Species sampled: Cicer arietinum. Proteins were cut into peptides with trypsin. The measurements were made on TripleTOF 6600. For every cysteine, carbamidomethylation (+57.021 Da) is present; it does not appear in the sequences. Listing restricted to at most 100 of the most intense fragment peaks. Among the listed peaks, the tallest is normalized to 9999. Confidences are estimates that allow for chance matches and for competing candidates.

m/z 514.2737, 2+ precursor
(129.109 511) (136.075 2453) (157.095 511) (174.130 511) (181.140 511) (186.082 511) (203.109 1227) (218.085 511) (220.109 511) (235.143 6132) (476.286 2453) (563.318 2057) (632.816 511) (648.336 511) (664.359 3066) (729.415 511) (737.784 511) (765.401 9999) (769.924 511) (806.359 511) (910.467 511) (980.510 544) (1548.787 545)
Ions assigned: y4 476.286, y5 563.318, y6 664.359, y7 765.401, y8-H2O 910.467, a2 235.143, Imm-Y 136.075
Matches:
  VYTTSTSIR [likely, 70%]
  VYTTSTSLR [unlikely, 30%]
The sequence fits with Ile and with Leu.
Measured neutral mass: 1026.533 Da